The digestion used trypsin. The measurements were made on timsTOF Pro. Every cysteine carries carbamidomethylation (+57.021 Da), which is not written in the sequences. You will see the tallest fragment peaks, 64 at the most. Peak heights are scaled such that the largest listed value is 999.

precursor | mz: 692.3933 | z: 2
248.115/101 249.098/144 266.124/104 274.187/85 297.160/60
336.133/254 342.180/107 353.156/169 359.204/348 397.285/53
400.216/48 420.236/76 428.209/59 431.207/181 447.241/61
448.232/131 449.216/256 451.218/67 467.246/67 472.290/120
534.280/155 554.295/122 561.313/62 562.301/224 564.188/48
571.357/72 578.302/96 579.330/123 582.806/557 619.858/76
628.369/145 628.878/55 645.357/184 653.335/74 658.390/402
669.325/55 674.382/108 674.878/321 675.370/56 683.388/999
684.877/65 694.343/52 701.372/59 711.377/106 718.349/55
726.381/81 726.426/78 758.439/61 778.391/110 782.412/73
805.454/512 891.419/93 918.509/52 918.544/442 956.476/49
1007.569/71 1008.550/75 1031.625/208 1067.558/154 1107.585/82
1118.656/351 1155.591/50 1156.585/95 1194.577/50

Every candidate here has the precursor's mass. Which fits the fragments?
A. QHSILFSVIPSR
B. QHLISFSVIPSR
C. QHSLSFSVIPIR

Answer: A (QHSILFSVIPSR).

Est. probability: 0.99
Annotated peaks:
ion	m/z
precursor-H2O++	683.39
y7	805.45
y8	918.54
y6	658.39
y10	1118.66
y3	359.20
b4-NH3	449.22
b3-NH3	336.13
b5-NH3	562.30
y9	1031.63
b3	353.16
y11++	628.37
b2-NH3	249.10
b4-H2O	448.23
b5	579.33
y4	472.29
y3-NH3	342.18
b2	266.12
b2-H2O	248.12
y11-NH3++	619.86
b9-NH3	1008.55
y5	571.36
b9-H2O	1007.57
b5-H2O	561.31